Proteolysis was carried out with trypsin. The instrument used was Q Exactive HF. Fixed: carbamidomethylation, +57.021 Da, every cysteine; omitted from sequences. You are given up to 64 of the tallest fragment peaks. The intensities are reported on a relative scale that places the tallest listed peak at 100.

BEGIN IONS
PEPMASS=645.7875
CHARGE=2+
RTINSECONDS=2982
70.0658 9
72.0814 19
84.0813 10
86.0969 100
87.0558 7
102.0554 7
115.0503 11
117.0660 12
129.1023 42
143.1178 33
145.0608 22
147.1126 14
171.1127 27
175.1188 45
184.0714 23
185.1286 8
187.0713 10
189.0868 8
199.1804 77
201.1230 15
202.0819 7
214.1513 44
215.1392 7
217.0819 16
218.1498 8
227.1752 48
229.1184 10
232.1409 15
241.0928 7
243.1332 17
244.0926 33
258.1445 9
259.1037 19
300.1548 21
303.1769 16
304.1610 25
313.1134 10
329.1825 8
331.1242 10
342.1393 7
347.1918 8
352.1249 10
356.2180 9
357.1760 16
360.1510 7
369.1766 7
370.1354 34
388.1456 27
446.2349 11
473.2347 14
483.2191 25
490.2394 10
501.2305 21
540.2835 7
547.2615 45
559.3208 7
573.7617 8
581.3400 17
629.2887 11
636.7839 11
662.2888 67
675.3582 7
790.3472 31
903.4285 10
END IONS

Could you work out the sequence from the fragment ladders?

The neutral mass is 1289.560 Da for the 2+ precursor at m/z 645.7875.

Reading the y ions from the C-terminus, with water plus a proton (19.018) as the start:
y1 175.1188: +156.1010 = R
y2 304.1610: +129.0422 = E
y3 490.2394: +186.0784 = W
y4 547.2615: +57.0221 = G
y5 662.2888: +115.0273 = D
y6 790.3472: +128.0584 = Q
y7 903.4285: +113.0813 = L/I
Subtract the last y ion from the whole peptide (MH+): 387.14 = a gap that this step does not resolve

b ions: N-terminus first, starting mass one proton (1.007):
b2 145.0608: +144.0535 = possibly G + S (order not shown)
b3 202.0819: +57.0211 = G
b4 259.1037: +57.0218 = G
b5 388.1456: +129.0419 = E
b6 501.2305: +113.0849 = L/I
b7 629.2887: +128.0582 = Q

The steps fix [gap 144.0535]GGELQDGWER, where a mass stands for residues that they leave open. Leu and Ile weigh the same, so both are written L.

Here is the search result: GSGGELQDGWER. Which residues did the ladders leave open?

GS accounts for the 144.0535 gap (calc. 144.053).
The whole peptide comes to 1289.564 Da, against 1289.560 measured.

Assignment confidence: 99%
Explained peaks:
y1	175.1188
y2	304.1610
y3	490.2394
y4	547.2615
y5	662.2888
y6	790.3472
y7	903.4285
y10^2	573.7617
b2	145.0608
b3	202.0819
b4	259.1037
b5	388.1456
b6	501.2305
b7	629.2887
b3-H2O	184.0714
b4-H2O	241.0928
b5-H2O	370.1354
b6-H2O	483.2191
a2	117.0660
a5	360.1510
a6	473.2347
prec-H2O^2	636.7839
int GG-CO	87.0558
int GG	115.0503
int GE	187.0713
int EL-CO	215.1392
int EL	243.1332
int QD	244.0926
int GEL	300.1548
int SGGE	331.1242
int LQD	357.1760
Imm-L/I	86.0969
Imm-E	102.0554